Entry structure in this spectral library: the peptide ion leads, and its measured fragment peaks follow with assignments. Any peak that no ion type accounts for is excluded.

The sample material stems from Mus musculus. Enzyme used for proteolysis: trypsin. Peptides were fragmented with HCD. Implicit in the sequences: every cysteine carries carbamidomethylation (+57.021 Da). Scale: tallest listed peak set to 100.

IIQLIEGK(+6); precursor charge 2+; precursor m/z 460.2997
-----
Masse 101.0713 Int. 9 Q immonium
Masse 135.1224 Int. 22 y1-18
Masse 153.1329 Int. 9 y1
Masse 199.1805 Int. 100 a2
Masse 210.1542 Int. 32 y2
Masse 214.1549 Int. 10 IQ-28 internal
Masse 227.1753 Int. 9 b2
Masse 242.1490 Int. 32 IQ internal
Masse 321.1862 Int. 41 y3-18
Masse 338.2089 Int. 24 b3-17
Masse 339.1968 Int. 34 y3
Masse 355.2339 Int. 22 b3
Masse 452.2809 Int. 21 y4
Masse 565.3655 Int. 7 y5
Masse 675.4104 Int. 17 y6-18
Masse 676.3964 Int. 20 y6-17
Masse 693.4241 Int. 8 y6
Masse 806.5074 Int. 5 y7
-----
Conf.: very strong

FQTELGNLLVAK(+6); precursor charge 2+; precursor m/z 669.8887
-----
Masse 120.0811 Int. 100 F immonium
Masse 135.1224 Int. 5 y1-18
Masse 153.1329 Int. 6 y1
Masse 224.1699 Int. 14 y2
Masse 259.1078 Int. 18 b2-17
Masse 276.1340 Int. 28 b2
Masse 285.1548 Int. 5 LGN internal
Masse 323.2374 Int. 5 y3
Masse 436.3215 Int. 7 y4
Masse 720.4698 Int. 7 y7
Masse 833.5538 Int. 6 y8
Masse 1063.6353 Int. 6 y10
-----
Conf.: very strong

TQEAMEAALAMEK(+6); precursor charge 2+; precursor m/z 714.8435
-----
Masse 101.0714 Int. 6 Q immonium
Masse 102.0554 Int. 5 E immonium
Masse 104.0534 Int. 11 M immonium
Masse 135.1224 Int. 10 y1-18
Masse 136.1065 Int. 6 y1-17
Masse 153.1330 Int. 13 y1
Masse 175.0900 Int. 5 AM-28 internal
Masse 185.1287 Int. 5 AL internal
Masse 201.0870 Int. 13 EA internal
Masse 202.1184 Int. 8 a2
Masse 203.0849 Int. 9 AM internal
Masse 212.1031 Int. 14 b2-18
Masse 213.0868 Int. 13 b2-17
Masse 230.1135 Int. 100 b2
Masse 256.1657 Int. 12 AAL internal
Masse 258.1080 Int. 8 QE internal
Masse 261.0899 Int. 15 ME internal
Masse 264.1648 Int. 16 y2-18
Masse 272.1237 Int. 10 EAA internal
Masse 282.1755 Int. 14 y2
Masse 314.1166 Int. 5 EAM-18 internal
Masse 327.2016 Int. 6 AALA internal
Masse 332.1270 Int. 18 EAM internal
Masse 341.1452 Int. 7 b3-18
Masse 342.1294 Int. 6 b3-17
Masse 359.1560 Int. 27 b3
Masse 385.2079 Int. 5 EAAL internal
Masse 403.1647 Int. 15 AMEA internal
Masse 413.2162 Int. 22 y3
Masse 430.1940 Int. 8 b4
Masse 484.2529 Int. 36 y4
Masse 597.3372 Int. 17 y5
Masse 668.3742 Int. 17 y6
Masse 739.4116 Int. 21 y7
Masse 850.4413 Int. 5 y8-18
Masse 868.4546 Int. 19 y8
Masse 999.4961 Int. 16 y9
Masse 1070.5319 Int. 16 y10
Masse 1199.5736 Int. 15 y11
-----
Conf.: very strong

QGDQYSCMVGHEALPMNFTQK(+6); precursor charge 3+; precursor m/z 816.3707
-----
Masse 169.0614 Int. 16 b2-17
Masse 195.0888 Int. 18 GH internal
Masse 201.1065 Int. 9 PM-28 internal
Masse 229.1015 Int. 8 PM internal
Masse 230.1142 Int. 9 TQ internal
Masse 244.0939 Int. 20 DQ internal
Masse 248.0701 Int. 10 SC internal
Masse 262.1200 Int. 5 NF internal
Masse 263.1817 Int. 11 y2-18
Masse 264.1648 Int. 14 y2-17
Masse 267.1100 Int. 7 HE internal
Masse 281.1925 Int. 10 y2
Masse 283.1057 Int. 16 b3-18
Masse 284.0880 Int. 41 b3-17
Masse 301.1149 Int. 53 b3
Masse 324.1304 Int. 13 GHE internal
Masse 343.1444 Int. 29 PMN internal
Masse 382.2398 Int. 27 y3
Masse 395.1696 Int. 14 GHEA internal
Masse 412.1472 Int. 40 b4-17
Masse 436.2270 Int. 7 y7^2
Masse 490.2118 Int. 9 PMNF internal
Masse 529.3119 Int. 15 y4
Masse 575.2131 Int. 21 b5-17
Masse 643.3499 Int. 15 y5
Masse 687.7666 Int. 11 b12-18^2
Masse 688.2611 Int. 16 b12-17^2
Masse 719.3214 Int. 9 PMNFTQ internal
Masse 723.2875 Int. 11 b13-18^2
Masse 723.7823 Int. 17 b13-17^2
Masse 774.3911 Int. 8 y6
Masse 821.2908 Int. 7 b7-18
Masse 853.4330 Int. 8 y7-18
Masse 854.4251 Int. 12 y7-17
Masse 871.4460 Int. 100 y7
Masse 952.3380 Int. 9 b8-18
Masse 984.5306 Int. 18 y8
Masse 1051.3986 Int. 10 b9-18
Masse 1055.5732 Int. 22 y9
Masse 1108.4270 Int. 11 b10-18
Masse 1184.6143 Int. 14 y10
Masse 1378.6917 Int. 10 y12
-----
Conf.: very strong